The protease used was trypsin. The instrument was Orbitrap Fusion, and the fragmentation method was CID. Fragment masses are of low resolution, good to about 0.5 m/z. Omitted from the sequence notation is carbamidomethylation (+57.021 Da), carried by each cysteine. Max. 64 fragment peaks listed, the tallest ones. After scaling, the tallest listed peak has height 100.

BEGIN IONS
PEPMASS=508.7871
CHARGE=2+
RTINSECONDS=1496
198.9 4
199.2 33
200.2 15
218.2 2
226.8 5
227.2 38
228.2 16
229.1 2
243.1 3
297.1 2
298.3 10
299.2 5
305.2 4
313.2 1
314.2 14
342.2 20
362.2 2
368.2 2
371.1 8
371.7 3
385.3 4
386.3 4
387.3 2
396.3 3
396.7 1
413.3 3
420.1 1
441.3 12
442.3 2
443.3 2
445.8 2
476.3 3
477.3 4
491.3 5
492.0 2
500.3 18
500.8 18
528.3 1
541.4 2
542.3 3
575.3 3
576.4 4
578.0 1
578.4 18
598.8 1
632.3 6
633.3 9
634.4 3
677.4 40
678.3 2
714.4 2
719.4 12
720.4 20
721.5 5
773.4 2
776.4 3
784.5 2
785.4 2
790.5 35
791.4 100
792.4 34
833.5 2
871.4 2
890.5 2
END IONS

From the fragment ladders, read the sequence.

Neutral mass 1015.560 Da (precursor m/z 508.7871, 2+).

Series: y; read from: C-terminus; start: water plus a proton (19.018):
y2 218.2: +199.2 = a gap, perhaps A + K/Q
y4 362.2: +144.0 = a gap, perhaps G + S
y5 476.3: +114.1 = N
y6 575.3: +99.0 = V
y7 632.3: +57.0 = G
y8 719.4: +87.1 = S
y9 790.5: +71.1 = A
Subtract the last y ion from the whole peptide (MH+): 226.1 = a gap, perhaps E + P, or L/I + L/I

b ions: N-terminus first, starting mass one proton (1.007):
b2 227.2: +226.2 = a gap, perhaps E + P, or L/I + L/I
b3 298.3: +71.1 = A
b4 385.3: +87.0 = S
b5 442.3: +57.0 = G
b6 541.4: +99.1 = V

Partial sequence: {226.2}ASGVN{144.0}{199.2}.

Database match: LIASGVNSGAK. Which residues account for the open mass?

Gap 226.2 -> LI (226.168)
Gap 144.0 -> SG (144.053)
Gap 199.2 -> AK (199.132)
Peptide mass: 1015.566 Da (calculated).

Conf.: secure
Fragment annotation: 199.2: a2 | 218.2: y2 | 227.2: b2 | 298.3: b3 | 362.2: y4 | 385.3: b4 | 442.3: b5 | 476.3: y5 | 541.4: b6 | 575.3: y6 | 632.3: y7 | 719.4: y8 | 790.5: y9